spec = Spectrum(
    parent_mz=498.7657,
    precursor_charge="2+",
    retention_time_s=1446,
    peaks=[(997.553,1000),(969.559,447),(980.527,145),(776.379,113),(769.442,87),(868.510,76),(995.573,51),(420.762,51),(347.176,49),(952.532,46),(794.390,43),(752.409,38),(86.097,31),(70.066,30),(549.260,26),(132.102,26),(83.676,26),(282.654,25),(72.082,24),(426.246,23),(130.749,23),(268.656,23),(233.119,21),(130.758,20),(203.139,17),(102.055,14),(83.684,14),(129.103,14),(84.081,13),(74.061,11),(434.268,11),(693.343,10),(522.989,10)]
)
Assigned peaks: 72.082 = Imm-V | 74.061 = Imm-T | 86.097 = Imm-L/I | 102.055 = Imm-E | 132.102 = y1 | 203.139 = y2 | 233.119 = b4++ | 282.654 = b5++ | 347.176 = b6++ | 693.343 = b6 | 776.379 = b7-H2O | 794.390 = b7
Candidate sequences: {"RGHNVETAL": "probable"}
Mods: none
Elemental formula: C41H69N15O14
Monoisotopic mass: 995.5148 Da
Mass error: +2.0 ppm
Cleavages seen: 5 of 8
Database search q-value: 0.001
Protein match: Heat shock 70 kDa protein 12B (HSPA12B, Q96MM6)
Position in protein: 422-430
Protein's organism: Homo sapiens
Measured neutral mass: 995.517 Da
Residues the ladder does not order: R1-N4

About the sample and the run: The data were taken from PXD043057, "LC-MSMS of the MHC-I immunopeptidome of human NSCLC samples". The sample comes from Homo sapiens. Sample conditions: material: lung tumor tissue; clinical group: non-small cell lung carcinoma; extract: MHC class I immunoprecipitation (W6/32), eluted peptides. Sample preparation did not include digestion with a protease. Instrument: orbitrap.